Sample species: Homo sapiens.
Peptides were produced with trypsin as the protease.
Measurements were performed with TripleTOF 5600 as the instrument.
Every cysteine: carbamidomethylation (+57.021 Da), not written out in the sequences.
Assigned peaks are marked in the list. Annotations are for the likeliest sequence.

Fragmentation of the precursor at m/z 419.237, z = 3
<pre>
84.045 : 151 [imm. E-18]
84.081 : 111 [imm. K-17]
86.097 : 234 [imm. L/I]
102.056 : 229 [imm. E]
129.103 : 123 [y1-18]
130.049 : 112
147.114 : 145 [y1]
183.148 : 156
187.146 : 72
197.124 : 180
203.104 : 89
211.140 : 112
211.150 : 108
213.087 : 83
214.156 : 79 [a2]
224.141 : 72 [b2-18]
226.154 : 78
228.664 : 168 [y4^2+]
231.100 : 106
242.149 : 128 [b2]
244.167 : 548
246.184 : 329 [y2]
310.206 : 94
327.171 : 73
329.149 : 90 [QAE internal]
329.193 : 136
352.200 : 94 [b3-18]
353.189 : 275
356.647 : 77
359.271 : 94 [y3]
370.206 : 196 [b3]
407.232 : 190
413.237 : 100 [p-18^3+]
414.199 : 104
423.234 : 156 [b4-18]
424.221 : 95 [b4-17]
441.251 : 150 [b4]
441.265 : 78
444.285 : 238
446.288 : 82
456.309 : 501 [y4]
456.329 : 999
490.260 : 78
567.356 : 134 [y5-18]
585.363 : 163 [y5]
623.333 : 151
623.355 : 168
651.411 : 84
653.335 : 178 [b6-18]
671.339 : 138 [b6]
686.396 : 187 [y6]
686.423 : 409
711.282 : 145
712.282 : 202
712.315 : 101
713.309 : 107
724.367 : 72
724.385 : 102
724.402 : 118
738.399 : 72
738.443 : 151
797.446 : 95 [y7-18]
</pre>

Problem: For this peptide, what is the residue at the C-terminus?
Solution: K = lysine.

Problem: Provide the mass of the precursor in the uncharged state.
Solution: 1254.689 Da = 3 × (m/z − 1.00728).

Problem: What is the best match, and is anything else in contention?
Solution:
1. QLQAETEPIVK, 99%

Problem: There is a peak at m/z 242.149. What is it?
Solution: m/z 242.149 is identified as b2, representing the first 2 residues (QL), charge 1+.